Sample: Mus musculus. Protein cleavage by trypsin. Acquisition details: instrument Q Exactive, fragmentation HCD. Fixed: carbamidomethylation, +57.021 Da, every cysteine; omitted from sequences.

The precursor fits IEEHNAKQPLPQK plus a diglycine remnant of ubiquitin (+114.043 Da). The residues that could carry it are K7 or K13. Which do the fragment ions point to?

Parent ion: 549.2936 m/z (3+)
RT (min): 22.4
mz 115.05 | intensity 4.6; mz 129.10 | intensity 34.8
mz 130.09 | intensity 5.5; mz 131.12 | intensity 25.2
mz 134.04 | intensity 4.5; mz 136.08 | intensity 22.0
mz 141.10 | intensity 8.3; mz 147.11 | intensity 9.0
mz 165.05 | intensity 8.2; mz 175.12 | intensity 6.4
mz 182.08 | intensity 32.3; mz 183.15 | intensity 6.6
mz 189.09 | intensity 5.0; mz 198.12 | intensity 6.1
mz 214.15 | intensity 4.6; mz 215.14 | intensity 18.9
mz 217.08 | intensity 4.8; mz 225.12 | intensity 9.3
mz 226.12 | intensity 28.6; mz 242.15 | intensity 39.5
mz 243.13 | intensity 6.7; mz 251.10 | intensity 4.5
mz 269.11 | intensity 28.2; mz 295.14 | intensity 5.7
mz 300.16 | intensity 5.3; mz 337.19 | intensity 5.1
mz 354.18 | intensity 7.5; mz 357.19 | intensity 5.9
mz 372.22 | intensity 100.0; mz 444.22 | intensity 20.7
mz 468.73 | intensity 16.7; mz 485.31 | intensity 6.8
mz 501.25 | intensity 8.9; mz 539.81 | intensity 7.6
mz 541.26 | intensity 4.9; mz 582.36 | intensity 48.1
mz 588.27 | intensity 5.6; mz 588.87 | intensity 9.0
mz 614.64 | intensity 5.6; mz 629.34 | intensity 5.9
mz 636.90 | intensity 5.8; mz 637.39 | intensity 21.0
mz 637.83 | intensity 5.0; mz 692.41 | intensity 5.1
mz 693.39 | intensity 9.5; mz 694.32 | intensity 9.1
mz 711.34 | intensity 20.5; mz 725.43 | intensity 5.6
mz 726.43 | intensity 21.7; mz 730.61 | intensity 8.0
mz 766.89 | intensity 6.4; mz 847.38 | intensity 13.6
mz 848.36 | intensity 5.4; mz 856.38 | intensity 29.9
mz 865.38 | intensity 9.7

On the basis of y3 at 372.22, b7++ at 468.73 and y5 at 582.36, the site that fits is K7, not K13. site: K7 | peptide: IEEHNAK(gg)QPLPQK.

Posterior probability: 0.99
Fragment annotation: y3 = 372.22, y5 = 582.36, y1-H2O = 129.10, a2 = 215.14, b7++ = 468.73, y6-NH3 = 693.39, b2-H2O = 225.12, b6 = 694.32, y1 = 147.11, y4 = 485.31, b2 = 243.13, y12++ = 766.89, y10-NH3++ = 629.34, y1-NH3 = 130.09, b10++ = 637.83